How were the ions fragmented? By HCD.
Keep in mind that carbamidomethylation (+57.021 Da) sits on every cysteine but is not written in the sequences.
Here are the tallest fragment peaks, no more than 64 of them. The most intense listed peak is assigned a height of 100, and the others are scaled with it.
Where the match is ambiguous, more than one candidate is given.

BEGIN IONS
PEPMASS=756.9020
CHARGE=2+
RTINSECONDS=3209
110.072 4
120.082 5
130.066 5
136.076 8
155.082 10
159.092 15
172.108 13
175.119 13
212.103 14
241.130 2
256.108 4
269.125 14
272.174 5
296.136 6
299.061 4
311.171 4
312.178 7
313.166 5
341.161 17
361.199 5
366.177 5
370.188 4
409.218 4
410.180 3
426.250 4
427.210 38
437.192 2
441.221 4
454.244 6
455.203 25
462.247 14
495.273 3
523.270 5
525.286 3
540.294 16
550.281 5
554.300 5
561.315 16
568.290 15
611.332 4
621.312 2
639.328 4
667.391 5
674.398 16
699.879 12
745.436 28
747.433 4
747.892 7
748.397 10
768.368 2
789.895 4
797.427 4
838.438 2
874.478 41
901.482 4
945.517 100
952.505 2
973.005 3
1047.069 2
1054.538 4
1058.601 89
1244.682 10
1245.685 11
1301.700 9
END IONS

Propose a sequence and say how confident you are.
GGPGWLAEAIVTWR
How sure: near certain
Other candidates: none

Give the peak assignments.
155.082: internal GP
159.092: imm. W
175.119: y1
212.103: b3
241.130: a4
269.125: b4
341.161: internal PGW
361.199: y2
427.210: a5
437.192: b5-H2O
454.244: internal PGWL
455.203: b5
462.247: y3
525.286: internal PGWLA
540.294: a6
550.281: b6-H2O
561.315: y4
568.290: b6
611.332: a7
621.312: b7-H2O
639.328: b7
674.398: y5
699.879: y12(2+)
745.436: y6
747.892: parent-H2O(2+)
748.397: parent-H2O(2+) 13C
768.368: b8
874.478: y7
945.517: y8
1058.601: y9
1244.682: y10
1245.685: y10 13C
1301.700: y11

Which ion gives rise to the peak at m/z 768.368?
The signal at m/z 768.368 is annotated b8: the first 8 residues (GGPGWLAE), charge 1+.

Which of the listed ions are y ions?
y1, y2, y3, y4, y5, y6, y7, y8, y9, y10, y11 and y12.